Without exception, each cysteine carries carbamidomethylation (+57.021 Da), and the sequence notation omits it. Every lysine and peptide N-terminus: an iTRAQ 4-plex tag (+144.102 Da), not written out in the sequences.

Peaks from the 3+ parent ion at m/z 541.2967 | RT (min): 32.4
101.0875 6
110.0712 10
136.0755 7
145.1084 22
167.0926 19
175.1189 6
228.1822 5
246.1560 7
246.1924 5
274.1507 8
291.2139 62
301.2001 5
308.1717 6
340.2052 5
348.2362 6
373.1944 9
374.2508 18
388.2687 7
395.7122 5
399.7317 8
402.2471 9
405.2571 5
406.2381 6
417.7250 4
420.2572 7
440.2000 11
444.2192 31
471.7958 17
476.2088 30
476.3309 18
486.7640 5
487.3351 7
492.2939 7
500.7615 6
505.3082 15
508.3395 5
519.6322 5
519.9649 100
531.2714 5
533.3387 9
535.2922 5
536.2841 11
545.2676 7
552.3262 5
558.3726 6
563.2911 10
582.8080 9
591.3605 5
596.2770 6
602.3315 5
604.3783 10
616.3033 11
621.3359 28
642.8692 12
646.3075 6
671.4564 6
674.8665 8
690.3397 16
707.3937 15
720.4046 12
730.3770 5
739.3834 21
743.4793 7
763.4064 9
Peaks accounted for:
| m/z | ion |
|---|---|
| 145.1084 | cleaved tag |
| 246.1560 | a_1 |
| 274.1507 | b_1 |
| 291.2139 | y_1 |
| 374.2508 | y_2-CH4SO |
| 444.2192 | b_6^2+ |
| 487.3351 | y_3-CH4SO |
| 500.7615 | b_7^2+ |
| 519.9649 | prec-CH4SO^3+ |
| 535.2922 | prec-H2O^3+ |
| 536.2841 | b_8^2+ |
| 558.3726 | y_4-CH4SO |
| 616.3033 | b_4 |
| 642.8692 | y_10-CH4SO^2+ |
| 671.4564 | y_5-CH4SO |
| 674.8665 | y_10^2+ |
Proposed sequence: ENLDRDIALM[+15.9949]K
Conf.: 99%
Mods: oxidation on M10
Molecular formula: C63[13C]6H120N18[15N]2O22S
Calculated monoisotopic mass: 1620.8749 Da
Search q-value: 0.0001
Protein's organism: Homo sapiens
Observed mass: 1620.868 Da

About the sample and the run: Taxon: Homo sapiens. Sample conditions: material: brain vessel tissue; groups in itraq mix: control and three intracranial aneurysm subgroups (pooled). Digestion was done with trypsin. Spectra were recorded on LTQ Orbitrap using HCD fragmentation.